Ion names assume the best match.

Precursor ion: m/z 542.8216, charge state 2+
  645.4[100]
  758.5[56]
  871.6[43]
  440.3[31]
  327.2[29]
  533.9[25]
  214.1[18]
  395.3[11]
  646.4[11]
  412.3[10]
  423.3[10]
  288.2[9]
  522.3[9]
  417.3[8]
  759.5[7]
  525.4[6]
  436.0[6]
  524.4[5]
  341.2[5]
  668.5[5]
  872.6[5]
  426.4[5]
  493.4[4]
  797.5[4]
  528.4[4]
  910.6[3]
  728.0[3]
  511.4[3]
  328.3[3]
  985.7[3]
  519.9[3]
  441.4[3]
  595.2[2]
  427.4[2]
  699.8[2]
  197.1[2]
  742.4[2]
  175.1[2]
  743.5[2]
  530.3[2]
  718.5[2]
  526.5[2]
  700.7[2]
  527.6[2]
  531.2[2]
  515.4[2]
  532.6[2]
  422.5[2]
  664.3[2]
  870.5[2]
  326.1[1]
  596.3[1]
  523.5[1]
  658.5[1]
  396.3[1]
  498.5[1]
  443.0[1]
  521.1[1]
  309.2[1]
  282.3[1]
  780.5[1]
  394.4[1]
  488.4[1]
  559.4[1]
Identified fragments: 175.1 (y1 +R) | 288.2 (y2 +L) | 417.3 (y3 +E) | 645.4 (y5 +VE) | 758.5 (y6 +I) | 871.6 (y7 +L) | 985.7 (y8 +N) | 493.4 (y8 2+) | 214.1 (b2 +VN) | 327.2 (b3 +L) | 440.3 (b4 +I) | 668.5 (b6 +VE) | 797.5 (b7 +E) | 910.6 (b8 +L) | 528.4 (y4-H2O) | 197.1 (b2-NH3) | 423.3 (b4-NH3) | 522.3 (b5-NH3) | 412.3 (a4) | 511.4 (a5) | 533.9 (p-H2O 2+) | 441.4 (b4 isotope) | 523.5 (b5-NH3 isotope) | 646.4 (y5 isotope) | 759.5 (y6 isotope) | 872.6 (y7 isotope)
Leading candidate: VNLIVEELR (99%)
Modifications: none
Elemental formula: C48H85N13O15
Calculated monoisotopic mass: 1083.6288 Da
Bond coverage: 7 of 8
Residues whose order the peaks leave open: V5-E6

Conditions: Sample details: medium: YCFA medium. enzyme=trypsin. Fragmentation by CID. Fragments were measured at unit resolution, so match them within 0.5 m/z.